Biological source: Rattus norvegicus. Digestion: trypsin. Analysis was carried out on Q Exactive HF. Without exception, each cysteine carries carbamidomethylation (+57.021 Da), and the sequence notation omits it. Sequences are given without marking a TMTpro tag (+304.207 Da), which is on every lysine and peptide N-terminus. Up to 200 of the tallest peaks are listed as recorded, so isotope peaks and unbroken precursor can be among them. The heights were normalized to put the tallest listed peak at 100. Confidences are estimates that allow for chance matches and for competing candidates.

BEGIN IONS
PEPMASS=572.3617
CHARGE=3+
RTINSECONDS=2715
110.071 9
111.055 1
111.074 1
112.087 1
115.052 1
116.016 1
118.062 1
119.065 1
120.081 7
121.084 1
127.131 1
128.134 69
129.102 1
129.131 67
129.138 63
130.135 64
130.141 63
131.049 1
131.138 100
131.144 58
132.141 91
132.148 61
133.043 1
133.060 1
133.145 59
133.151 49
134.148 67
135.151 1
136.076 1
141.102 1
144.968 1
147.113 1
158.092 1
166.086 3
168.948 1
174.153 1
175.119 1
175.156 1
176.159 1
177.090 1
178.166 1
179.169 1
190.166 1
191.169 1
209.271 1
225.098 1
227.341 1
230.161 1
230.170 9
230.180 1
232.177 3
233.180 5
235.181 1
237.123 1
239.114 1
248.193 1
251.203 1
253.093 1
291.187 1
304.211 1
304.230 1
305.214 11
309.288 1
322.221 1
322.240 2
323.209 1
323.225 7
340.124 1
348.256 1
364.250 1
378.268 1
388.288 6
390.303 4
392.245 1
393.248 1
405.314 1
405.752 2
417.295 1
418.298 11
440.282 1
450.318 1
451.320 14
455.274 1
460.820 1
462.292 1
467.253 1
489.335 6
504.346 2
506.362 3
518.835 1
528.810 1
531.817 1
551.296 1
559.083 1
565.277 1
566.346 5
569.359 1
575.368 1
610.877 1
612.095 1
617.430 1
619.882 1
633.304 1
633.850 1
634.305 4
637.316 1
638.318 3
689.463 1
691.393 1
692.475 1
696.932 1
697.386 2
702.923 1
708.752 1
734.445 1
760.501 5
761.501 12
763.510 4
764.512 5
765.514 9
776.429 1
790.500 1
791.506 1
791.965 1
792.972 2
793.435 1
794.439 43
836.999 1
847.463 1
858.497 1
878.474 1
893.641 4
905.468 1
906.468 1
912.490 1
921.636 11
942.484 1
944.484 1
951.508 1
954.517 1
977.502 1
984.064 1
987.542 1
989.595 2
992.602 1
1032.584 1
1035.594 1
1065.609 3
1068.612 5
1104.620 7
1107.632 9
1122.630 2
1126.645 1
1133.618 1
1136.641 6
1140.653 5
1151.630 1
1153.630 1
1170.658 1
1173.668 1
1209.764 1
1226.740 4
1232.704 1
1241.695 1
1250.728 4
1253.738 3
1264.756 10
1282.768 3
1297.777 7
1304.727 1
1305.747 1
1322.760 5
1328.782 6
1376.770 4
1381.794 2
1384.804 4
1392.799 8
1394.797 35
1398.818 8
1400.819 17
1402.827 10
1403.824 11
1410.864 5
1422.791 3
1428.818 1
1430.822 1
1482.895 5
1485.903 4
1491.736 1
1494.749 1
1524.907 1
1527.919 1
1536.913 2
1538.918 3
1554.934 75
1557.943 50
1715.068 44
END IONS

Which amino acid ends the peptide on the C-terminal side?
K (lysine).

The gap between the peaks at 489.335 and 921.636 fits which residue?
A gap of 432.301 fits lysine (K) with a TMTpro tag, residue mass 432.302.

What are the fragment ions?
y1 +K at 451.32, y2 +D at 566.35, y3 +M at 697.39, y4 +P at 794.44, y5 +K at 1226.74, y6 +A at 1297.78, b1 +L at 418.30, b2 +A at 489.34, b3 +K at 921.64, b5(2+) +PM at 575.37, b6 +D at 1264.76, y4-H2O at 776.43, a1 at 390.30, a3 at 893.64, p at 1715.07, cleaved tag at 305.21, reporter ion at 127.13, reporter ion at 128.13, reporter ion at 129.13, reporter ion at 129.14, reporter ion at 130.14, reporter ion at 130.14, reporter ion at 131.14, reporter ion at 131.14, reporter ion at 132.14, reporter ion at 132.15, reporter ion at 133.15, reporter ion at 133.15, reporter ion at 134.15, reporter ion at 135.15

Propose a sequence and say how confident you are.
1. LAKPMDK, 99%

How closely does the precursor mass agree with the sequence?
Calculation gives m/z 572.3617, hence an error of 0.0 ppm.

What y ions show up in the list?
y1, y2, y3, y4, y5 and y6.